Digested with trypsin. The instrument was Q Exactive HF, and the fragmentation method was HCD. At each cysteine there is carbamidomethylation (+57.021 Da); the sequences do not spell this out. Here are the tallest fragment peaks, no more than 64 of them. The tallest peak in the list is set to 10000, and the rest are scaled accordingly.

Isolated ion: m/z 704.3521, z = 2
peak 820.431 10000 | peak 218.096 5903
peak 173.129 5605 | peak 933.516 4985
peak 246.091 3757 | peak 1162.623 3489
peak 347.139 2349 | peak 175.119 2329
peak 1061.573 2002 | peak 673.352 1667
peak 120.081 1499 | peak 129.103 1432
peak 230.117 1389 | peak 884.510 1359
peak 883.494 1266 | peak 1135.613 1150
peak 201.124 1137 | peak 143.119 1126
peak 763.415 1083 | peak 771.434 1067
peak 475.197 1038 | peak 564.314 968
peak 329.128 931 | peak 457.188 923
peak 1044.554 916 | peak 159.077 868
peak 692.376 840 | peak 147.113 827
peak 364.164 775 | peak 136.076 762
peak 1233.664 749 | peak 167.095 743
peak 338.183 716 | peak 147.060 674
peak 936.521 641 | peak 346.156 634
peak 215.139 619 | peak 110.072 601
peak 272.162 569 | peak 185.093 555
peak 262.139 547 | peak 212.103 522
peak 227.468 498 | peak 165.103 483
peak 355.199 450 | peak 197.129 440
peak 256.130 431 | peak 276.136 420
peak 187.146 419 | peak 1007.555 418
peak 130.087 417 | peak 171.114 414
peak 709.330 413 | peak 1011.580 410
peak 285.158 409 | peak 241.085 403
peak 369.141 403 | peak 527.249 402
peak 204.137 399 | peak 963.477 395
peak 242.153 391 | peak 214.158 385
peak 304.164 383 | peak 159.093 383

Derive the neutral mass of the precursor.
1406.690 Da, calculated as (m/z − 1.00728) × 2.

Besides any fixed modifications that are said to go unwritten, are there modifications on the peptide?
Yes, the peptide is modified: carbamylation on the N-terminus.

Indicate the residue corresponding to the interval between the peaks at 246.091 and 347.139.
Observed difference: 101.048. Matching residue: threonine (T). Residue mass: 101.048.

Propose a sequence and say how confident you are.
1. (+43.01)-MATQIGAQFLER - 85%
2. another sequence or form - 15%

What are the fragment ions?
- immonium F, 120.081
- internal IG-CO, 143.119
- a(1), 147.060
- internal IG, 171.114
- y(1), 175.119
- a(2), 218.096
- b(2), 246.091
- internal QF, 276.136
- y(2), 304.164
- b(3)-H2O, 329.128
- b(3), 347.139
- b(4)-H2O, 457.188
- b(4), 475.197
- y(4), 564.314
- y(5), 692.376
- y(6), 763.415
- y(7), 820.431
- y(8), 933.516
- y(9)-NH3, 1044.554
- y(9), 1061.573
- y(10), 1162.623
- y(11), 1233.664

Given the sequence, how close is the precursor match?
Calculated m/z 704.3561 implies an error of -5.7 ppm.

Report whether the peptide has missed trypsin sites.
The peptide contains none.

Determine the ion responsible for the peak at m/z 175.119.
Peak at m/z 175.119, assigned y(1): the last residue (R), charge 1+.